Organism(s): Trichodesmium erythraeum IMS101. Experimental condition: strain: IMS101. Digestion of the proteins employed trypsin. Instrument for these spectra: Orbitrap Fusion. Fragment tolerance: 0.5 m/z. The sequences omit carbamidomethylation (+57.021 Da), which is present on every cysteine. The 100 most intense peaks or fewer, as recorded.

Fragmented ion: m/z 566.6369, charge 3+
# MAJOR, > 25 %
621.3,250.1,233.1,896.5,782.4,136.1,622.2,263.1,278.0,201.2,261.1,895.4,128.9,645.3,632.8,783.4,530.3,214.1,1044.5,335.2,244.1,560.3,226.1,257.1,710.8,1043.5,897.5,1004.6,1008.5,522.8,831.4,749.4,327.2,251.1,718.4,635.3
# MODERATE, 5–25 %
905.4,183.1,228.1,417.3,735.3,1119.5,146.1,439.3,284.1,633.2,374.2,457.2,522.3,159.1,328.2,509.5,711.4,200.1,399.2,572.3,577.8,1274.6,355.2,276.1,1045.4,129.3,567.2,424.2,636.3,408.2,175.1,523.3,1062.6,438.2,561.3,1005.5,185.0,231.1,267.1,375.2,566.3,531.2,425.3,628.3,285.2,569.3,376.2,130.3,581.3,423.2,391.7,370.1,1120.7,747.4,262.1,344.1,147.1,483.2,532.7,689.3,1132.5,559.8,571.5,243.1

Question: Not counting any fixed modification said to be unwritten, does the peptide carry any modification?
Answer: No, none to report.

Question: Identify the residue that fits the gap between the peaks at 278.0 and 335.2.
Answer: The separation is 57.2, consistent with glycine (G) at residue mass 57.0.

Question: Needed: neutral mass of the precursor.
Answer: 1696.889 Da. Working: subtract the proton mass 1.00728 from the m/z, then multiply by 3.

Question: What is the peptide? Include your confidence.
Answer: NYGVGAQILHDLGVNK
Confidence in the match: near certain

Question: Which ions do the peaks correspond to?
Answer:
ion	m/z
imm(Y)	136.1
y2-H2O	243.1
y2-NH3	244.1
a2	250.1
y2	261.1
b2	278.0
b3	335.2
y7^2	391.7
y4-H2O	399.2
y4	417.3
y5	530.3
y5+i	531.2
y10^2	569.3
y12^2	632.8
y6	645.3
y14^2	710.8
y7	782.4
y7+i	783.4
y8	895.4
y9	1008.5